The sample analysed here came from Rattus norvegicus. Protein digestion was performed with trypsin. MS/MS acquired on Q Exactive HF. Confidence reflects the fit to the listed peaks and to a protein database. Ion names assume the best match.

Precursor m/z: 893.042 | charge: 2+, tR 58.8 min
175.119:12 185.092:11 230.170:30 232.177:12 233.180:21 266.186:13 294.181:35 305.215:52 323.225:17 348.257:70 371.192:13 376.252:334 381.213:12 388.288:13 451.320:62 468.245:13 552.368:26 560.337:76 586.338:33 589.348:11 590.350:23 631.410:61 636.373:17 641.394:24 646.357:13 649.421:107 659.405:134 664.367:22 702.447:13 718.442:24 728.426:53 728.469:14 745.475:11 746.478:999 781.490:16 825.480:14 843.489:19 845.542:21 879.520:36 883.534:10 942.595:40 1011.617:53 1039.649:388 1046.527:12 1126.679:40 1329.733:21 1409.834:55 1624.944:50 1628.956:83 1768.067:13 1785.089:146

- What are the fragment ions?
  185.092 int PS; 294.181 int PPV; 305.215 whole tag; 348.257 a1+; 371.192 int PSVS; 376.252 b1+; 381.213 int VSPP; 451.320 y1+; 468.245 int PSVSP; 552.368 y2+; 560.337 b3+; 631.410 y3-H2O+; 641.394 b4-H2O+; 649.421 y3+; 659.405 b4+; 728.426 b5-H2O+; 728.469 y4-H2O+; 746.478 y4+; 825.480 b6-H2O+; 843.489 b6+; 845.542 y5+; 942.595 y6+; 1039.649 y7+; 1126.679 y8+; 1409.834 y11+

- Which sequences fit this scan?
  {"(tmtpro)-APSVSPPVPPTK(tmtpro)": 0.99}

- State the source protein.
  WAS/WASL-interacting protein family member 3 (Wipf3, Q9Z0G8), residues 204 to 215.